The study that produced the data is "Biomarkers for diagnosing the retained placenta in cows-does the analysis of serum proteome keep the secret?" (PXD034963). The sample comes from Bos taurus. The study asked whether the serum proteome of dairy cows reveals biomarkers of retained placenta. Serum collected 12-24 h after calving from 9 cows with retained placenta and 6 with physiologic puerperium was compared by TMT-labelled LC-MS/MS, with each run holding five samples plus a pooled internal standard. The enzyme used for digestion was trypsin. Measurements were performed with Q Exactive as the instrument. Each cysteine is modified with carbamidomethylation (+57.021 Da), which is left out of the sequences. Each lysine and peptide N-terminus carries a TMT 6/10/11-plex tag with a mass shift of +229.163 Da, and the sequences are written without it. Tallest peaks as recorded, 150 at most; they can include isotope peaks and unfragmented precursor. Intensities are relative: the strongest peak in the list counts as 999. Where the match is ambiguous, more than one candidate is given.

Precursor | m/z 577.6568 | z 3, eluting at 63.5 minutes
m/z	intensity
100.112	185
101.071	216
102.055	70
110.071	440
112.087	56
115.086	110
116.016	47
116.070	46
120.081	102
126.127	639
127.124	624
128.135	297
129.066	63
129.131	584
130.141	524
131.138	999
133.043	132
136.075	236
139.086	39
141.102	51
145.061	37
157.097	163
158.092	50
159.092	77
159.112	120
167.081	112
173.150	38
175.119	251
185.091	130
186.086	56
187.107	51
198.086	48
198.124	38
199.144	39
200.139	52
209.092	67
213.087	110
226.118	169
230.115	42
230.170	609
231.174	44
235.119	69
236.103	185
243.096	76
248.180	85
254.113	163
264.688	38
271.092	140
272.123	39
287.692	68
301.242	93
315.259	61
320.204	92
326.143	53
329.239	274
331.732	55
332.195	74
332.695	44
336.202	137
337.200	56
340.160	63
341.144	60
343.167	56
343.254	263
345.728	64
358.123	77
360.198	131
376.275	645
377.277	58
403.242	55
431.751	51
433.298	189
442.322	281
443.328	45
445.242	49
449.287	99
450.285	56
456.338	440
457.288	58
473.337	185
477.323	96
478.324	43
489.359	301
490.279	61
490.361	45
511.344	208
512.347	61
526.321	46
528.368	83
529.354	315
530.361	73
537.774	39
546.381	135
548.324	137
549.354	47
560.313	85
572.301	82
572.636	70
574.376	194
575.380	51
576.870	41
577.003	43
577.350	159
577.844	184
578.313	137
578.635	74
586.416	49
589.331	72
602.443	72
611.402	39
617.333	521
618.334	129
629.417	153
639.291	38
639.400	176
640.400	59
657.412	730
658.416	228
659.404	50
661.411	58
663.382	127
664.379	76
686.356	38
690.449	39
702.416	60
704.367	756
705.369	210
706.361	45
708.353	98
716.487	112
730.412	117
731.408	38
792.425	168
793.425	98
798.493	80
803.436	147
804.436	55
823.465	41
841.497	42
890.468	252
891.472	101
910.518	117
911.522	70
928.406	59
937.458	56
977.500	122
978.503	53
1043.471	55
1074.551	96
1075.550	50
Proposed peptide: INCIPDQSPTK
Match confidence: 90%
Molecular formula: C69[13C]8H129N17[15N]2O23S
Precursor mass error: +2.7 ppm
Share of listed intensity explained: 34%
Organism: Bos taurus
Neutral mass: 1729.949 Da
Fragment ions:
- reporter, 131.138
- y1, 376.275
- reporter, 126.127
- reporter, 127.124
- tag ion, 230.170
- reporter, 129.131
- reporter, 130.141
- b3, 617.333
- reporter, 128.135
- b1, 343.254
- Imm-Q, 101.071
- y3, 574.376
- Imm-C(cam), 133.043
- b3 iso1, 618.334
- b4, 730.412
- y2, 477.323
- a3, 589.331
- y3++, 287.692
- a1, 315.259
- a4, 702.416
- y4, 661.411
- y1 iso1, 377.277
- y3 iso1, 575.380
- tag ion iso1, 231.174
- y2 iso1, 478.324